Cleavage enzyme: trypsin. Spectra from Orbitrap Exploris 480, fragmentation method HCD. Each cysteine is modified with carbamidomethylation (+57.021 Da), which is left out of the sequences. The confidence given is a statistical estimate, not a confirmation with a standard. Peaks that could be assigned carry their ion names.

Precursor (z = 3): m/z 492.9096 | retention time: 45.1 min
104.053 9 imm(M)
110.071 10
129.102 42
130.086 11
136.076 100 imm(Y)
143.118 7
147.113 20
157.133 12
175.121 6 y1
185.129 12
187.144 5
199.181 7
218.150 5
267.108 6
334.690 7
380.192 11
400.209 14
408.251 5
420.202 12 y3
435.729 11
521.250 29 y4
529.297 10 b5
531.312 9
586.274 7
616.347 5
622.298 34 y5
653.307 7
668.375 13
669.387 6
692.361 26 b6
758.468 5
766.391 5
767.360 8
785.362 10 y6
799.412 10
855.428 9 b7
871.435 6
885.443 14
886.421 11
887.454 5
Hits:
* KLETGYYTTNMR [confident, 99%]
Formula: C64H101N17O21S; Bond coverage: 6 of 11; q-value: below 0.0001; Observed mass: 1475.707 Da; Order not shown by the fragments: K1-G5, N10-M11